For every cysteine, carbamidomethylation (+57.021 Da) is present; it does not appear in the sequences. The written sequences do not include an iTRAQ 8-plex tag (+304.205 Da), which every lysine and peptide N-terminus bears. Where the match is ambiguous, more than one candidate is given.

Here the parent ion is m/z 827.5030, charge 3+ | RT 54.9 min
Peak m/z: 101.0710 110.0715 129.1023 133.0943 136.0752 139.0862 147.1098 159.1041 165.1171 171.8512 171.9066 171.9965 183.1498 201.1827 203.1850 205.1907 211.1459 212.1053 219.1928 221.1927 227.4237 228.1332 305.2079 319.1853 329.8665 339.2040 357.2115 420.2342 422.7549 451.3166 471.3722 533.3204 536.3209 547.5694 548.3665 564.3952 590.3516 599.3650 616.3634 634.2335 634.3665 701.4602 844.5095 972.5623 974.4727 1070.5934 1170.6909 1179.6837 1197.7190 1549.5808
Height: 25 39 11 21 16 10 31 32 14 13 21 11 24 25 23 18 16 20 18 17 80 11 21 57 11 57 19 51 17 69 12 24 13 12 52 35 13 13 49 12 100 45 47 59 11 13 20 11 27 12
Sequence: DITPLQVVLPNTALHLK
Match probability: 0.99
Chemical formula: C100[13C]14H194N28[15N]2O30 | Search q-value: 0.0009 | From protein: Major vault protein (MVP, A0A452DVK6) | Position in protein: 108-124 | Species: Capra hircus | Residues the ladder does not order: P4-L5, P10-L14
Marked peaks: 101.0710 = immonium Q | 110.0715 = immonium H | 228.1332 = int QV | 420.2342 = b1 | 451.3166 = y1 | 533.3204 = b2 | 564.3952 = y2 | 590.3516 = y8-H2O++ | 599.3650 = y8++ | 616.3634 = b3-H2O | 634.3665 = b3 | 701.4602 = y3 | 844.5095 = b5 | 972.5623 = b6 | 1170.6909 = b8 | 1197.7190 = y8

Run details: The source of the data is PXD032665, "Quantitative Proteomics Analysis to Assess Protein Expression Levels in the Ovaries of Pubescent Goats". The sample is from Capra hircus. The proteins had been digested by trypsin. Tandem mass spectra were obtained on Q Exactive HF.